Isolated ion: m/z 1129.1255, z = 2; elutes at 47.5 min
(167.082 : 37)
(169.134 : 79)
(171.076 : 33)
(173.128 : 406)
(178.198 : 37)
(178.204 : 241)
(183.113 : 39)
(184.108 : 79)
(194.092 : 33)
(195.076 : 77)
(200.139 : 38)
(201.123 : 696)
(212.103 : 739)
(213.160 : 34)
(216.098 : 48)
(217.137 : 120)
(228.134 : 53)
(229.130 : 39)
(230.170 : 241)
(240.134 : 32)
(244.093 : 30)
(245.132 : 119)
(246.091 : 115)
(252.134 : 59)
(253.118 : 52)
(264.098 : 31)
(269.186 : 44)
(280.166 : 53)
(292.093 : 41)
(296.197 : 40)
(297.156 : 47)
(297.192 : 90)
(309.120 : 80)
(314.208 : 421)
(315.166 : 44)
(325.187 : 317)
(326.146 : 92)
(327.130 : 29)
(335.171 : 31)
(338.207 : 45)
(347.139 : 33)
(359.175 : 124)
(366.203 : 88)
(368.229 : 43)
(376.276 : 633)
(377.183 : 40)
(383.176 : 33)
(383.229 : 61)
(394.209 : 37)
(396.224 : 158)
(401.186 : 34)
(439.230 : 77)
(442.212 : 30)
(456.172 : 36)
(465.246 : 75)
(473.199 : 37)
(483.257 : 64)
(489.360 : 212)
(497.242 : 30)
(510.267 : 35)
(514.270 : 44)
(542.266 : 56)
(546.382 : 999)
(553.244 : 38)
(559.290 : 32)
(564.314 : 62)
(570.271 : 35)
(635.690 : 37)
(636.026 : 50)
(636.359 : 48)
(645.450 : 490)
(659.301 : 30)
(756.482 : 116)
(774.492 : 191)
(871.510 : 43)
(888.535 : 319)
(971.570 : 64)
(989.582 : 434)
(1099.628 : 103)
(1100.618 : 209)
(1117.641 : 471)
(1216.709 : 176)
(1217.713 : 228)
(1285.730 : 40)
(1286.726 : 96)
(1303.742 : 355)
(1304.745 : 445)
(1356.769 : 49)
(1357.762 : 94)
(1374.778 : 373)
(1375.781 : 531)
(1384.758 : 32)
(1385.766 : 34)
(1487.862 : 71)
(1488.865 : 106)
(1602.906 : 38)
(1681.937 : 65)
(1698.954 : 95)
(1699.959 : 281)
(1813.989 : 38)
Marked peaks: 173.128 a2, 183.113 b2-18, 184.108 NP-28 internal, 200.139 NI-28 internal, 201.123 b2, 212.103 NP internal, 213.160 VL internal, 216.098 TN internal, 217.137 LM-28 internal, 228.134 NI internal, 230.170 intact tag, 244.093 NE internal, 245.132 LM internal, 246.091 MN internal, 296.197 b3-18, 297.156 SVQ-18 internal, 314.208 b3, 315.166 SVQ internal, 325.187 PNI internal, 326.146 NPN internal, 359.175 LMN internal, 376.276 y1, 396.224 PNIA internal, 439.230 NPNI internal, 473.199 QTNE internal, 483.257 PNIAS internal, 489.360 y2, 542.266 b5-17, 546.382 y3, 559.290 b5, 645.450 y4, 756.482 y5-18, 774.492 y5, 871.510 y6-17, 888.535 y6, 971.570 y7-18, 989.582 y7, 1099.628 y8-18, 1100.618 y8-17, 1117.641 y8, 1216.709 y9, 1217.713 y9 M+1, 1285.730 y10-18, 1286.726 y10-17, 1303.742 y10, 1304.745 y10 M+1, 1356.769 y11-18, 1357.762 y11-17, 1374.778 y11, 1375.781 y11 M+1, 1487.862 y12, 1488.865 y12 M+1, 1681.937 y14-17, 1698.954 y14
Possible identities:
- TVLMNPNIASVQTNEVGLK[+229.1629], probability 0.99
Precursor mass error: +0.6 ppm
Share of listed intensity explained: 82%
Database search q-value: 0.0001
Precursor neutral mass: 2256.236 Da
Stretches of unproven order: T1-V2, M4-N5, P6-N7

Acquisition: In terms of species, the sample is from Mus musculus. The sample: run type: fraction series; material: liver; genotype: Hlcs floxed; time: 24 h fasted; tmt mix: eGFP-injected control and iCre-injected Hlcs liver knockout; fraction: 1. The protease used was trypsin. Which instrument and fragmentation? Orbitrap Fusion Lumos and HCD.